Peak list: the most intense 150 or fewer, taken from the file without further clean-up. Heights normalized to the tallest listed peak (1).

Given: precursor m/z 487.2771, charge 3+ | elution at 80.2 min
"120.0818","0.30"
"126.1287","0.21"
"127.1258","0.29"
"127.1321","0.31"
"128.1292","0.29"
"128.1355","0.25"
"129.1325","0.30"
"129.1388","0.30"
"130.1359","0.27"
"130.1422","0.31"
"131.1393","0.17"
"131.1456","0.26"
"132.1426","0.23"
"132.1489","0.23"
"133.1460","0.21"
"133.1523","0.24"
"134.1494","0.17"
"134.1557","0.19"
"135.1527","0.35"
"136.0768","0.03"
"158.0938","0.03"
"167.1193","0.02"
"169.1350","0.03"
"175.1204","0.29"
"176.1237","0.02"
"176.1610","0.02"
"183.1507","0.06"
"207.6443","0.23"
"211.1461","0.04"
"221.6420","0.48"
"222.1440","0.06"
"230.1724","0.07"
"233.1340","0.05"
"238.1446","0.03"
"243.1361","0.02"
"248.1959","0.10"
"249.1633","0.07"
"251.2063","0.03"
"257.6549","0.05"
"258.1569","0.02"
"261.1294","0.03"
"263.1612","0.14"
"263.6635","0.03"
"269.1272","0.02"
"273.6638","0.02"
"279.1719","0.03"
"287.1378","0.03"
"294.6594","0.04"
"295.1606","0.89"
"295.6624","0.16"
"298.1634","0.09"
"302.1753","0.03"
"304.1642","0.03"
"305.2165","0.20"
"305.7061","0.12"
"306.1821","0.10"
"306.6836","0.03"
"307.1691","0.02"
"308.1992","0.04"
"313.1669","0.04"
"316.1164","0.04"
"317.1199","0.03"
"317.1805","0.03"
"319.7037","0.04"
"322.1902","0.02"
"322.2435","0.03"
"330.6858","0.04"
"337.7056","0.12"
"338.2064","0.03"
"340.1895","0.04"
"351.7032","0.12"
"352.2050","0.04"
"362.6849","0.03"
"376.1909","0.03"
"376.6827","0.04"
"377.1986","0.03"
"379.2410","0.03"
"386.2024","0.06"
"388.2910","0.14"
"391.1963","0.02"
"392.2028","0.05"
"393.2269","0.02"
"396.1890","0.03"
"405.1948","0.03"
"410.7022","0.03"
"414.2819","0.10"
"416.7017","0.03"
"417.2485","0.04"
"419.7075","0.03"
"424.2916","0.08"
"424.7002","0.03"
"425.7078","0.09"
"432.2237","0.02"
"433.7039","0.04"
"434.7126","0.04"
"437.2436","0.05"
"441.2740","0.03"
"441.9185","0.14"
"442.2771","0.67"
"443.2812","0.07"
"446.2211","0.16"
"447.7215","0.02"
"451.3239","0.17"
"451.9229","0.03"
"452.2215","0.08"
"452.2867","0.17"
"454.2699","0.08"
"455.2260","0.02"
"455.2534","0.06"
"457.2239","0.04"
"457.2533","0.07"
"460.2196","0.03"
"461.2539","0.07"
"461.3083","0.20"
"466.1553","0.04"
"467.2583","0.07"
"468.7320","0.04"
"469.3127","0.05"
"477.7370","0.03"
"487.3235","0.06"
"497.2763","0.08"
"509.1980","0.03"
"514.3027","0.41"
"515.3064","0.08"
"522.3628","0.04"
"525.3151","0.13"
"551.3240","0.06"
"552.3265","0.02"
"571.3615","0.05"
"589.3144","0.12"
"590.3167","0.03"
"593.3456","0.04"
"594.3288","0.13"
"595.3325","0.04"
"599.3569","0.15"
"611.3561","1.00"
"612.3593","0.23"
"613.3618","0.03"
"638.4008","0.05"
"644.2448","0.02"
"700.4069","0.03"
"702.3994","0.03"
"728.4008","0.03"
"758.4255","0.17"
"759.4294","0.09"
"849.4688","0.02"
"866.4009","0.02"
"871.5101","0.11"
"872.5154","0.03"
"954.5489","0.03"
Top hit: [+304.2071]-HM[+15.9949]LFPPLER, 0.99
Modified residues: a TMTpro tag on the N-terminus and oxidation on M2 | Elemental formula: C61[13C]7H107N15[15N]2O16S | Precursor mass error: +8.0 ppm | Backbone bonds with an ion: 8 of 8 | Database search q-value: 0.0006 | Precursor neutral mass: 1458.809 Da | Order not shown by the fragments: none
Fragment annotation:
mz,ion
120.0818,imm F
126.1287,tag reporter
127.1258,tag reporter
127.1321,tag reporter
128.1292,tag reporter
128.1355,tag reporter
129.1325,tag reporter
129.1388,tag reporter
130.1359,tag reporter
130.1422,tag reporter
131.1393,tag reporter
131.1456,tag reporter
132.1426,tag reporter
132.1489,tag reporter
133.1460,tag reporter
133.1523,tag reporter
134.1494,tag reporter
134.1557,tag reporter
135.1527,tag reporter
158.0938,y1-NH3
175.1204,y1
176.1237,y1 13C
183.1507,PL-CO internal
211.1461,PL internal
221.6420,b1++
222.1440,b1++ 13C
233.1340,M[+15.9949]L-CO internal
243.1361,LE internal
257.6549,y4++
258.1569,y4++ 13C
261.1294,M[+15.9949]L internal
287.1378,y2-NH3
295.1606,b2++
295.6624,b2++ 13C
304.1642,y2
305.2165,tag ion
306.1821,y5++
306.6836,y5++ 13C
308.1992,PPL internal
340.1895,y8+++
351.7032,b3++
352.2050,b3++ 13C
414.2819,a1
417.2485,y3
437.2436,PPLE internal
442.2771,b1
443.2812,b1 13C
497.2763,y4-NH3
514.3027,y4
515.3064,y4 13C
525.3151,b2-CH4SO
589.3144,b2
590.3167,b2 13C
593.3456,y5-H2O
594.3288,y5-NH3
595.3325,y5-NH3 13C
611.3561,y5
612.3593,y5 13C
613.3618,y5 13C2
638.4008,b3-CH4SO
702.3994,b3
758.4255,y6
759.4294,y6 13C
849.4688,b4
871.5101,y7
872.5154,y7 13C
954.5489,y8-CH4SO

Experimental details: The sample comes from Mus musculus. Sample conditions: run type: fraction series; material: neocortex; fraction: basic pH fraction 20. Protease: trypsin. Instrument used: Orbitrap Exploris 480. Fragmentation used: HCD.